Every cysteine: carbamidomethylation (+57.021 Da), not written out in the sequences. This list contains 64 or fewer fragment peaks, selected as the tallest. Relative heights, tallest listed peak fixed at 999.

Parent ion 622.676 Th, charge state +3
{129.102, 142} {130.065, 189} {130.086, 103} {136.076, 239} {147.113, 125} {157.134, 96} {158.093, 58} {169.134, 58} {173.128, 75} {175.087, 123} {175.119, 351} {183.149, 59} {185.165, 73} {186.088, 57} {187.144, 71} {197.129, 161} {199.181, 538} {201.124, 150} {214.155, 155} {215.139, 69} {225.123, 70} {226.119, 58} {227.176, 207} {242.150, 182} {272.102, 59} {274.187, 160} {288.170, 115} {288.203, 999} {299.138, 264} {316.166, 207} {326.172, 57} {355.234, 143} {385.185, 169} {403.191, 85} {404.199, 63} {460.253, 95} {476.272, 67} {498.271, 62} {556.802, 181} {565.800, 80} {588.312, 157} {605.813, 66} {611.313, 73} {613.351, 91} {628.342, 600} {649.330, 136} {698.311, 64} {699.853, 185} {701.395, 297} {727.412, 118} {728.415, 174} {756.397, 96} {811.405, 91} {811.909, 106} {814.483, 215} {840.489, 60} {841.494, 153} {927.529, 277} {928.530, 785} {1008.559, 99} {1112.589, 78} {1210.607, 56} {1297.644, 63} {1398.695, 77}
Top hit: LLQLTSSDGHLLQGDIR
Reliability: near certain
Other candidates: none in contention
Explained intensity: 39%; Bond coverage: 13 of 16; From protein: Skp1-related protein (skr-17, G5EGN7); Protein's organism: Caenorhabditis elegans; Residues the ladder does not order: S7-D8, G14-D15
Labelled peaks:
mz,ion
288.203,y2
199.181,a2
175.119,y1
701.395,y6
814.483,y7
227.176,b2
699.853,y13 2+
588.312,y5
355.234,b3
649.330,y12 2+
811.909,y15-NH3 2+
1008.559,y9
756.397,y14 2+
460.253,y4
1398.695,y13
476.272,y8 2+
605.813,y11 2+
1297.644,y12
158.093,y1-NH3
1210.607,y11

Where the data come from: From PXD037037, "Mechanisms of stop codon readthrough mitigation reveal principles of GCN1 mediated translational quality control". The study's record names Caenorhabditis elegans and Homo sapiens. Enzyme: trypsin. Mass spectrometer Q Exactive HF, fragmentation HCD.